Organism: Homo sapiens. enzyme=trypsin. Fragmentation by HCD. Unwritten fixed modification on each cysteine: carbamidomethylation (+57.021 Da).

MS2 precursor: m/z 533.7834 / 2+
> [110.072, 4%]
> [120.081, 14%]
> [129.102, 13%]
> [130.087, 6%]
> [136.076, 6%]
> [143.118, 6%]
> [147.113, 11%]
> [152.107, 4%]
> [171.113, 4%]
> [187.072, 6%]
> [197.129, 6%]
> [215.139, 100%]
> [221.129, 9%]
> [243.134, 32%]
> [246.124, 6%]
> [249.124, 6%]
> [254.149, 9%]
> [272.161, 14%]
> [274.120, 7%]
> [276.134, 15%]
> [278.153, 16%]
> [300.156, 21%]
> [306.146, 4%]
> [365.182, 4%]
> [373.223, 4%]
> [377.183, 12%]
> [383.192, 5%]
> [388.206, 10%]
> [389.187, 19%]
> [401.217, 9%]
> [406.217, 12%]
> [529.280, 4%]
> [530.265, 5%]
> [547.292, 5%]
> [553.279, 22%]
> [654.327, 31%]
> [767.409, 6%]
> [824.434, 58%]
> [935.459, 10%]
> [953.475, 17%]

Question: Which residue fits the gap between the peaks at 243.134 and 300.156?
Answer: The spacing comes out at 57.022. That corresponds to glycine (G), residue mass 57.021.

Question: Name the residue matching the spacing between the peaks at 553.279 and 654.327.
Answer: Gap 101.048: threonine (T), residue mass 101.048.

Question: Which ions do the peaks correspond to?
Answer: 147.113 (y1) | 278.153 (y2) | 553.279 (y4) | 654.327 (y5) | 767.409 (y6) | 824.434 (y7) | 953.475 (y8) | 243.134 (b2) | 300.156 (b3) | 129.102 (y1-H2O) | 130.087 (y1-NH3) | 389.187 (y3-NH3) | 935.459 (y8-H2O) | 215.139 (a2) | 272.161 (a3) | 143.118 (internal-GL-CO) | 171.113 (internal-GL) | 187.072 (internal-EG) | 221.129 (internal-TF-CO) | 249.124 (internal-TF) | 276.134 (internal-FQ) | 377.183 (internal-TFQ) | 120.081 (Imm-F)

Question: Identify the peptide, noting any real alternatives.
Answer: {"LEGLTFQMK": "confident"}

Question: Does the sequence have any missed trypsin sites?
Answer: Count: 0.

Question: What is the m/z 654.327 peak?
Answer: m/z 654.327 is assigned as y5, that is, the last 5 residues (TFQMK), charge 1+.